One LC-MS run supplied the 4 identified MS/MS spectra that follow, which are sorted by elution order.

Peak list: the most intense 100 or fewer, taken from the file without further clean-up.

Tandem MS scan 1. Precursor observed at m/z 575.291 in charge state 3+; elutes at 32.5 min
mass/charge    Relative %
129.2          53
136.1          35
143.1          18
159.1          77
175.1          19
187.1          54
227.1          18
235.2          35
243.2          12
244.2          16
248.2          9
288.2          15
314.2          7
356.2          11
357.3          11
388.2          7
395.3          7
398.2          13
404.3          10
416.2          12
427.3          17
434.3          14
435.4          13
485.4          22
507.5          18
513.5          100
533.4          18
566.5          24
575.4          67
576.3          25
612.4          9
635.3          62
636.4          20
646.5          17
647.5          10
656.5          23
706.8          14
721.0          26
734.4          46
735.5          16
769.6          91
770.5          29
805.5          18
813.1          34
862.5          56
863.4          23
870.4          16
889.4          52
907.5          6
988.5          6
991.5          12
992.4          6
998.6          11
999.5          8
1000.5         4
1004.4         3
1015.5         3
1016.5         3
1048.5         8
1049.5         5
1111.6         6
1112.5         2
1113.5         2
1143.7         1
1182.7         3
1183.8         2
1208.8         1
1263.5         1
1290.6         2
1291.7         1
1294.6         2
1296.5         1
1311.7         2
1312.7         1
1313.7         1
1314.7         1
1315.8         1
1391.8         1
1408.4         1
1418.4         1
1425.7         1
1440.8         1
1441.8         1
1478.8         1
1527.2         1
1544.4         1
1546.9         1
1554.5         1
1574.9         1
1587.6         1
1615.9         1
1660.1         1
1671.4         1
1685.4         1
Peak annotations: 248.2 [y2+ +TK], 870.4 [y7+], 998.6 [y8+ +K], 1111.6 [y9+ +I], 1182.7 [y10+ +A], 1311.7 [y11+ +E], 1440.8 [y12+ +E], 721.0 [y12++], 769.6 [y13++ +P], 513.5 [y13+++], 813.1 [y14++ +S], 187.1 [b2+ +VS], 129.2 [y1-H2O+], 159.1 [a2+], 656.5 [y11++ or b12-H2O++], 999.5 [y8+ 13C], 1112.5 [y9+ 13C], 1183.8 [y10+ 13C], 1312.7 [y11+ 13C], 1441.8 [y12+ 13C]
Suggested sequence: VSPEEAIKCEDKFTK (90%)

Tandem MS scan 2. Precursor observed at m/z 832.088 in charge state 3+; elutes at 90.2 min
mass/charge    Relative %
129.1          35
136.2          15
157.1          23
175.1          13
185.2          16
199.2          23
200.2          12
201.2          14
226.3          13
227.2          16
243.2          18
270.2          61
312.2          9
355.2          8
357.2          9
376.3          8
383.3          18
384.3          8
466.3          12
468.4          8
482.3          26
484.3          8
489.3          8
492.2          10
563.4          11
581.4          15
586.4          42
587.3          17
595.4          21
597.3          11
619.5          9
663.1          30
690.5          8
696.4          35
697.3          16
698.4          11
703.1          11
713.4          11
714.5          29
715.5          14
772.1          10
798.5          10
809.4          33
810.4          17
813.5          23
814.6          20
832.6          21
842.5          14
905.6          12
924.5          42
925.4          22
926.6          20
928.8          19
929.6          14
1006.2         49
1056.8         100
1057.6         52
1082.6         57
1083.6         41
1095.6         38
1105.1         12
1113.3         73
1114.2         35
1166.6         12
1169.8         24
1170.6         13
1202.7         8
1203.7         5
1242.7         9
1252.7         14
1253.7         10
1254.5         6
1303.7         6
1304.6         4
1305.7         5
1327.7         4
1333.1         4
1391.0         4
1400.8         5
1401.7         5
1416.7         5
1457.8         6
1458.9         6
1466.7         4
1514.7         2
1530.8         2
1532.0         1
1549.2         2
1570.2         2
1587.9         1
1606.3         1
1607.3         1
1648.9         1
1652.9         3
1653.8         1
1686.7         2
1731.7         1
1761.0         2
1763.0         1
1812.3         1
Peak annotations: 175.1 [y1+ +R], 466.3 [y4+ +MCG], 595.4 [y5+ +E], 696.4 [y6+ +T], 809.4 [y7+ +L], 924.5 [y8+ +D], 1252.7 [y12+], 1652.9 [y16+], 1006.2 [y19++ +SDR], 1056.8 [y20++ +T], 1113.3 [y21++ +L], 1169.8 [y22++ +I], 157.1 [b2+ +GV], 270.2 [b3+ +I], 383.3 [b4+ +L], 484.3 [b5+ +T], 842.5 [b8+ +SDR], 1095.6 [b11+ +PGV], 1242.7 [b12+ +F], 1400.8 [b14+ +SA], 1457.8 [b15+ +G], 129.1 [a2+], 355.2 [a4+], 697.3 [y6+ 13C], 810.4 [y7+ 13C], 925.4 [y8+ 13C], 1253.7 [y12+ 13C], 1401.7 [b14+ 13C], 1458.9 [b15+ 13C], 1653.8 [y16+ 13C]
Suggested sequence: GVILTSDRPGVFSAGLDLTEMCGR (90%)

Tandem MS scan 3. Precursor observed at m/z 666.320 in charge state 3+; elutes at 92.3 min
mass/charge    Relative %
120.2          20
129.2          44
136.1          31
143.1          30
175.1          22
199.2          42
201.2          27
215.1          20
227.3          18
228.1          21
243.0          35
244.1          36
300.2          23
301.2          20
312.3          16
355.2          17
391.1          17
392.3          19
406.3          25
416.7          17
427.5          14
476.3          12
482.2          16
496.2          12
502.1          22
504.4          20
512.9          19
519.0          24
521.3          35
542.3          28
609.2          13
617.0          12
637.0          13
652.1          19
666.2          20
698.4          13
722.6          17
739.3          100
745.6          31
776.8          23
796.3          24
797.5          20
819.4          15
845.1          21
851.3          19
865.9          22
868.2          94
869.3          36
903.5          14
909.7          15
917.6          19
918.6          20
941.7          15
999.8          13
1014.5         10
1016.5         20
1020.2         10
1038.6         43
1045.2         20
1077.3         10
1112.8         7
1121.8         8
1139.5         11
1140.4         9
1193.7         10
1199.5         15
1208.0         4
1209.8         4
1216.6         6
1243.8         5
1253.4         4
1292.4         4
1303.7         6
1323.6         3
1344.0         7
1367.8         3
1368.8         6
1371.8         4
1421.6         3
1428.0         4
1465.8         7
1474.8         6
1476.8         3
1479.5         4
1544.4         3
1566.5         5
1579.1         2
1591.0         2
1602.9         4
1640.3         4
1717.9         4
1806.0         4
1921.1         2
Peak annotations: 175.1 [y1+ +R], 406.3 [y3+ +QC], 521.3 [y4+ +D], 652.1 [y5+ +M], 739.3 [y6+ +S], 868.2 [y7+ +E], 1038.6 [y9+ +GI], 1139.5 [y10+ +T], 1367.8 [y12+ +DL], 227.3 [b2+ +LL], 355.2 [b3+ +Q], 502.1 [b4+ +F], 745.6 [b6+ +QD], 1016.5 [b9+ +LTG], 1476.8 [b13+], 796.3 [b14++ +D], 1112.8 [b10-NH3+], 199.2 [a2+], 120.2 [imm. F], 869.3 [y7+ 13C], 1140.4 [y10+ 13C]
Suggested sequence: LLQFQDLTGIESMDQCR (90%)

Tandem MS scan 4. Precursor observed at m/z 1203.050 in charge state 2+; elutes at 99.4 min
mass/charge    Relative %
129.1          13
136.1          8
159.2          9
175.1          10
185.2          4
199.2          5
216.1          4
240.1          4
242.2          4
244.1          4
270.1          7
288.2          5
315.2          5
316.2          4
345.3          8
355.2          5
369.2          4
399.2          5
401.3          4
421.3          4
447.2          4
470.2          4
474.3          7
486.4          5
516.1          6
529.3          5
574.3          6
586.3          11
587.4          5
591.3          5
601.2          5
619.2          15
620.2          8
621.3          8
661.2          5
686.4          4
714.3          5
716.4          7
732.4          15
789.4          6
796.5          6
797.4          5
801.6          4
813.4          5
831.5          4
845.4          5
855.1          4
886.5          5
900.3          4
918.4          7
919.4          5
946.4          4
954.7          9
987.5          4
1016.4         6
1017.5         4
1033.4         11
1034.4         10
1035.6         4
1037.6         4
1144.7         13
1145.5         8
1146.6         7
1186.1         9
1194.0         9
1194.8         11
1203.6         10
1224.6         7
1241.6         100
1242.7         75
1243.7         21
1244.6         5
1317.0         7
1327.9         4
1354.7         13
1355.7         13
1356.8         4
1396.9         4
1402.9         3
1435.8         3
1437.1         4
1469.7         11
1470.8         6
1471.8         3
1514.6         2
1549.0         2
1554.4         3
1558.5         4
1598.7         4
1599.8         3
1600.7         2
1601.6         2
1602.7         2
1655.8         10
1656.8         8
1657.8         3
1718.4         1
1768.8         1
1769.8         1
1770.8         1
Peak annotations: 175.1 [y1+ +R], 288.2 [y2+ +L], 345.3 [y3+ +G], 474.3 [y4+ +E], 716.4 [y6+ +LE], 845.4 [y7+ +E], 946.4 [y8+ +T], 1144.7 [y10+ +PT], 1241.6 [y11+ +P], 621.3 [y11++], 1354.7 [y12+ +L], 1469.7 [y13+ +D], 1598.7 [y14+ +E], 1655.8 [y15+ +G], 1768.8 [y16+ +L], 270.1 [y2-H2O+], 586.3 [y5-NH3+], 1224.6 [y11-NH3+], 516.1 [b4-H2O+], 619.2 [b5-H2O+], 732.4 [b6-H2O+], 789.4 [b7-H2O+], 918.4 [b8-H2O+], 1033.4 [b9-H2O+], 1194.0 [parent-H2O++], 1194.8 [parent-NH3++], 587.4 [y5-NH3+ 13C], 919.4 [b8-H2O+ 13C], 1145.5 [y10+ 13C], 1242.7 [y11+ 13C], 1355.7 [y12+ 13C], 1470.8 [y13+ 13C], 1599.8 [y14+ 13C], 1656.8 [y15+ 13C], 1769.8 [y16+ 13C]
Suggested sequence: WM[+15.9949]EACLGEDLPPTTELEEGLR (90%)

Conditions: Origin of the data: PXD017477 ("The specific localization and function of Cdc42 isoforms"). The material is from Homo sapiens. GFP-Trap pull-down from transfected HEK cell lysates, on-bead trypsin/LysC digestion, C18 StageTip desalting; nanoLC C18 50 cm, 100 min gradient, Orbitrap Fusion with HCD and ion-trap MS/MS; Sequest HT/Proteome Discoverer search results (.msf). Sample conditions: strain: HEK; material: cell lysate; extract: GFP-Trap immunoprecipitation, on-bead trypsin/LysC digest; time: 2 days after transfection. Digestion protease: trypsin. Data were collected with HCD fragmentation on Orbitrap Fusion. Fragment tolerance: 0.5 m/z.